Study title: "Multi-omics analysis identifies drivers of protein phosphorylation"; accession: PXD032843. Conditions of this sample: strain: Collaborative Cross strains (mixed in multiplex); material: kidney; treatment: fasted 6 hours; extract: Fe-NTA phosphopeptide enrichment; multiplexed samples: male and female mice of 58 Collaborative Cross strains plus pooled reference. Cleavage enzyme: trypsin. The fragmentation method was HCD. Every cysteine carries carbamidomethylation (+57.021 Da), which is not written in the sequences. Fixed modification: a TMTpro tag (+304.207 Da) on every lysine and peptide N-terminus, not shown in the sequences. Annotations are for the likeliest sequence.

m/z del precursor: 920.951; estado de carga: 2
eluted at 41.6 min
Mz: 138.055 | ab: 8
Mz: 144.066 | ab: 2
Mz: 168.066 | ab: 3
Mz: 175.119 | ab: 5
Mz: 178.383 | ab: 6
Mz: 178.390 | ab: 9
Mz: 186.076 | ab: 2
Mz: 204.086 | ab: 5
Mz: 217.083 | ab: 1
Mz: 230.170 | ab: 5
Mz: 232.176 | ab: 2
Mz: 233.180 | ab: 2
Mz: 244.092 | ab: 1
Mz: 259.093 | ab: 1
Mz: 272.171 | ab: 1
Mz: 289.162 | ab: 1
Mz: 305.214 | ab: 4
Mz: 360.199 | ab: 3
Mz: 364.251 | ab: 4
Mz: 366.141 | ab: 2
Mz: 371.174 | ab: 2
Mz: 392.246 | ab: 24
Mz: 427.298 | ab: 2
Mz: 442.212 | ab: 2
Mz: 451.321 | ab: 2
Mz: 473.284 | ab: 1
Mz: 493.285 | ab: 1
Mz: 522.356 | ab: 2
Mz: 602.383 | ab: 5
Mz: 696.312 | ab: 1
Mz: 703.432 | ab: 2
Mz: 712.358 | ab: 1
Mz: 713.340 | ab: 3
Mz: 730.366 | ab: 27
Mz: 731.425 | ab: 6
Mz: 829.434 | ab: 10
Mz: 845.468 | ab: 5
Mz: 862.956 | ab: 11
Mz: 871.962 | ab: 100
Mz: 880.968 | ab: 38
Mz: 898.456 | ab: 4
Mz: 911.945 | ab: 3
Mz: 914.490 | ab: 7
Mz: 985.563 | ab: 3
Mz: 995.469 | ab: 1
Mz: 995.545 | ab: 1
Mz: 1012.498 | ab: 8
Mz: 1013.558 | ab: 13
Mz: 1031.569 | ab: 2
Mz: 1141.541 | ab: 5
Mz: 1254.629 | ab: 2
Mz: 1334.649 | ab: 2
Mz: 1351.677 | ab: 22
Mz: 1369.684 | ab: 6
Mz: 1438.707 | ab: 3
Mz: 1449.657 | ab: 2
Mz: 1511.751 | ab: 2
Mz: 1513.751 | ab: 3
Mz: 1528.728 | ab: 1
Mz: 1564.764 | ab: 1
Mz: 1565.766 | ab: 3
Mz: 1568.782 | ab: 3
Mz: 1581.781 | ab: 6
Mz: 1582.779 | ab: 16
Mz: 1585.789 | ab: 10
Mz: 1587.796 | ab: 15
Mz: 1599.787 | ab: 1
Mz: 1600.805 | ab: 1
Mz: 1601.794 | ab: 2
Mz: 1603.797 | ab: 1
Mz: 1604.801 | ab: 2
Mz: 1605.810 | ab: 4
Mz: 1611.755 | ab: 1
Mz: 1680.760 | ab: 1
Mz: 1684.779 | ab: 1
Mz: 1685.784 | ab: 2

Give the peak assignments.
m/z 871.962: precursor-98(2+)
m/z 730.366: y6
m/z 392.246: b1
m/z 1351.677: y12-98
m/z 1013.558: b7-98
m/z 829.434: y7
m/z 914.490: b6-98
m/z 731.425: b4
m/z 845.468: b5
m/z 175.119: y1
m/z 1141.541: y10-98
m/z 602.383: b3
m/z 898.456: y8-98
m/z 364.251: a1
m/z 305.214: tag ion
m/z 713.340: y6-17
m/z 911.945: precursor-18(2+)
m/z 360.199: y3
m/z 442.212: internal PCLA
m/z 371.174: internal PCL
m/z 703.432: a4
m/z 1449.657: y12
m/z 1254.629: y11-98
m/z 289.162: y2
m/z 244.092: internal EN
m/z 473.284: y4

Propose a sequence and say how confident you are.
SPLENS(ph)VPCLANR (very strong, 99%)

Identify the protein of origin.
Anion exchange protein (Slc4a4, A0A668KM61), residues 246 to 258.

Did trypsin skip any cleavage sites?
Zero missed sites.

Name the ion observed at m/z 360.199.
Ion y3 is the peak at m/z 360.199: the last 3 residues (ANR), charge 1+.